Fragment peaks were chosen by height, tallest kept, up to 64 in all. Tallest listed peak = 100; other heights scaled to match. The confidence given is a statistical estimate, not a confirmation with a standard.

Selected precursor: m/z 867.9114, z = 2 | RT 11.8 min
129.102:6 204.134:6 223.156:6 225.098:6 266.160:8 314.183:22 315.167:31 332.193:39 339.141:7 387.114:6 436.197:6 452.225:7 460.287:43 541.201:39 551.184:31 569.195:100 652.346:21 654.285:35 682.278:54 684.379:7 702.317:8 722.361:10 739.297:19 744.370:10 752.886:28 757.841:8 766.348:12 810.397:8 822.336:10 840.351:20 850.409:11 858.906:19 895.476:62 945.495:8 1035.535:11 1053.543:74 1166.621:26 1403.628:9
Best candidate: DDGGSHIGTPNSHKQGK 99%
Mods: none | Error: +0.1 ppm | Intensity explained: 93% | Bonds covered: 11 of 16 | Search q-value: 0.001 | From protein: GPI anchored protein, putative (AFUA_4G09600, Q4WPK6) | Residues whose order the peaks leave open: G3-S5, P10-N11, S12-H13, G16-K17
Ion assignments: 204.134 y2 +GK | 332.193 y3 +Q | 460.287 y4 +K | 684.379 y6 +SH | 895.476 y8 +PN | 1053.543 y10 +GT | 1166.621 y11 +I | 652.346 y12(2+) +H | 752.886 y15(2+) +GGS | 810.397 y16(2+) +D | 569.195 b6 | 682.278 b7 +I | 739.297 b8 +G | 840.351 b9 +T | 1403.628 b14 | 702.317 b14(2+) | 766.348 b15(2+) +Q | 129.102 y1-H2O | 314.183 y3-H2O | 315.167 y3-NH3 | 1035.535 y10-H2O | 744.370 y15-NH3(2+) | 551.184 b6-H2O | 822.336 b9-H2O | 757.841 b15-NH3(2+) | 541.201 a6 | 654.285 a7 | 858.906 p-H2O(2+) | 225.098 int. SH | 266.160 int. HK | 339.141 int. NSH

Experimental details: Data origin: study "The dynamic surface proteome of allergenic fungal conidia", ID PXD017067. Experimental condition: material: resting conidia. Protease for the digest: trypsin. The mass spectrometer used for acquisition was Q Exactive.